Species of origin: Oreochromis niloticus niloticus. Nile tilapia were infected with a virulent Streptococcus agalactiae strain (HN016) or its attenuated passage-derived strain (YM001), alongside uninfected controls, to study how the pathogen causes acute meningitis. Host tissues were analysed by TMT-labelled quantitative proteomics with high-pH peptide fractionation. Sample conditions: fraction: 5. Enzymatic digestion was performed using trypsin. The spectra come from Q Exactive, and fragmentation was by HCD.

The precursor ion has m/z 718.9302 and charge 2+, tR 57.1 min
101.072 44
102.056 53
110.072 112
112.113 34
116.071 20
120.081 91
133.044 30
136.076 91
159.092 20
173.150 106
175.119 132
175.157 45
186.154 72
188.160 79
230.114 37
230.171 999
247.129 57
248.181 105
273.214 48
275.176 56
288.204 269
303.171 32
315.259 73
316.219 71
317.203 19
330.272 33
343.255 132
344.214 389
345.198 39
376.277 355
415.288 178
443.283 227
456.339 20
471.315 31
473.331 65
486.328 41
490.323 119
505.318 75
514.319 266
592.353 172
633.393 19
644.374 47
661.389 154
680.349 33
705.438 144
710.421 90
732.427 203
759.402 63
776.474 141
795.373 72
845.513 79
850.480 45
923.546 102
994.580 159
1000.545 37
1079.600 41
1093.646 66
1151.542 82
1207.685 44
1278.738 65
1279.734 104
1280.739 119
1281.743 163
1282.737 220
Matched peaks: 376.277 [y(1)], 505.318 [y(2)], 592.353 [y(3)], 705.438 [y(4)], 776.474 [y(5)], 923.546 [y(6)], 994.580 [y(7)], 1093.646 [y(8)], 344.214 [b(1)], 443.283 [b(2)], 514.319 [b(3)], 661.389 [b(4)], 732.427 [b(5)], 845.513 [b(6)], 316.219 [a(1)], 415.288 [a(2)], 486.328 [a(3)], 633.393 [a(4)], 710.421 [precursor-NH3^2], 102.056 [E immonium], 120.081 [F immonium], 230.171 [cleaved tag]
Leading candidate: (tmt)-NVAFALSEK(tmt) 99%
Mods: a TMT 6/10/11-plex tag on the N-terminus and a TMT 6/10/11-plex tag on K9
Monoisotopic mass: 1435.8441 Da
Mass error: +1.2 ppm
Cleavages seen: 8 of 8
Taxon: Oreochromis niloticus
Neutral mass: 1435.846 Da
Cleavage: one end was not made by the enzyme